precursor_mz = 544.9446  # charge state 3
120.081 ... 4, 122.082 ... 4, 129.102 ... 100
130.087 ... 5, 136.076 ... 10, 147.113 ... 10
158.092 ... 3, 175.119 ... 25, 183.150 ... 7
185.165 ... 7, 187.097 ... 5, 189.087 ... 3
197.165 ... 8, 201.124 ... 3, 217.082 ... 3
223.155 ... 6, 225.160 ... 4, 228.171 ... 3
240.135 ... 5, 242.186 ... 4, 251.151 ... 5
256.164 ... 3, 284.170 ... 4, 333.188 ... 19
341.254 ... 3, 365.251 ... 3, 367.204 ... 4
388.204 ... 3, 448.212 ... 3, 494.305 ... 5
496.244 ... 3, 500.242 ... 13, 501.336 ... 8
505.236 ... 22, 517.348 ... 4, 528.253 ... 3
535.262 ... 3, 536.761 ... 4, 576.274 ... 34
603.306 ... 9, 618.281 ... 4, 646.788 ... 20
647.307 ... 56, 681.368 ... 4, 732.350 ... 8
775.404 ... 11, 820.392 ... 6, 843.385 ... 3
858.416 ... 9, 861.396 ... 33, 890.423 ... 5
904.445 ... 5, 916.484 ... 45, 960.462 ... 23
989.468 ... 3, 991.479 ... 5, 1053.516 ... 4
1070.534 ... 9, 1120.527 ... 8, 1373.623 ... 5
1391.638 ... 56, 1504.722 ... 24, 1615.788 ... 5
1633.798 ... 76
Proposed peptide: KLVGDESEKAAGDASR, 99%
PTMs: none
Calculated monoisotopic mass: 1631.8115 Da
Intensity explained: 42%
Cleavages seen: 14 of 15
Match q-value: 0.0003
Species: Saccharomyces cerevisiae
Precursor neutral mass: 1631.812 Da
Residues the ladder does not order: A14-S15
Fragment matches:
  158.092 y1-NH3
  175.119 y1
  189.087 int. ES-CO
  217.082 int. ES
  225.160 b2-NH3
  242.186 b2
  333.188 y3
  341.254 b3
  388.204 y8^2
  448.212 y4
  496.244 y10^2
  505.236 y5
  576.274 y6
  618.281 y12^2
  646.788 y13^2
  647.307 y7
  775.404 y8
  858.416 b8
  904.445 y9
  991.479 y10
  1120.527 y11
  1373.623 y14-H2O
  1391.638 y14
  1504.722 y15

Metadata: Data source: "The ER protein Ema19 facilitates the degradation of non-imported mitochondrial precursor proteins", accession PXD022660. Species in the dataset: Chlamydomonas reinhardtii and Saccharomyces cerevisiae. Sample conditions: material: cell lysate; medium: full medium with 2% glucose; extract: GFP-Trap co-immunoprecipitation, on-bead tryptic digest. The protein sample was treated with trypsin for digestion. Instrument = Q Exactive HF. These are deconvoluted peaks, so an ion of higher charge, the precursor included, can appear at its 1+ m/z.